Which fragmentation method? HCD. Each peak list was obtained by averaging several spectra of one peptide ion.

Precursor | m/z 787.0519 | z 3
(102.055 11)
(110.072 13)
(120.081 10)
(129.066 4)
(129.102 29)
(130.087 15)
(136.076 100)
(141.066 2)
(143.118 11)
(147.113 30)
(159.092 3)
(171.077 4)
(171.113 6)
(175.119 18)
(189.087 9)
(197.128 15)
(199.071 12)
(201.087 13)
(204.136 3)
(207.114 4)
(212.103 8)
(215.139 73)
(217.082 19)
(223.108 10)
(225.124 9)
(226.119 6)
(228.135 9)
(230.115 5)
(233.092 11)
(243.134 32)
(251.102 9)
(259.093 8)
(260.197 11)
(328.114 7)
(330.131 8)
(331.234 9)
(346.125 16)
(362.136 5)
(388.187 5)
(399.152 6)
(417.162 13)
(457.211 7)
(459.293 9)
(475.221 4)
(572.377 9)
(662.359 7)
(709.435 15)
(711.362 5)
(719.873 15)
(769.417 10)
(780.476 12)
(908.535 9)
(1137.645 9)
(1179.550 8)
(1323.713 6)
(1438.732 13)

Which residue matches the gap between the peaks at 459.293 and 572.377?
Subtraction gives 113.084, which matches the residue mass of leucine or isoleucine (L/I) (113.084).

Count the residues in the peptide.
21 amino acid residues.

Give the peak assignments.
y1 +K	147.113
y2 +I	260.197
y3 +A	331.234
y4 +Q	459.293
y5 +L	572.377
y6 +H	709.435
y7 +A	780.476
y8 +Q	908.535
y10 +TQ	1137.645
y12 +GE	1323.713
y12^2	662.359
y13 +N(deam)	1438.732
y13^2	719.873
b2 +EL	243.134
y1-H2O	129.102
y1-NH3	130.087
y13-NH3^2	711.362
b2-H2O	225.124
b3-H2O	388.187
b4-H2O	475.221
a1	102.055
a2	215.139
int. AV-CO	143.118
int. AV	171.113
int. SE-CO	189.087
int. SE-H2O	199.071
int. EA	201.087
int. TQ-H2O	212.103
int. SE	217.082
int. YS-CO	223.108
int. TQ	230.115
int. YS-H2O	233.092
int. YS	251.102
int. EE	259.093
int. SEE-H2O	328.114
int. EEA	330.131
int. SEE	346.125
int. SEEA	417.162
imm. H	110.072
imm. Y	136.076

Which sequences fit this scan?
ELYSEEAVN(deam)GETQQAHLQAIK
Certainty: firm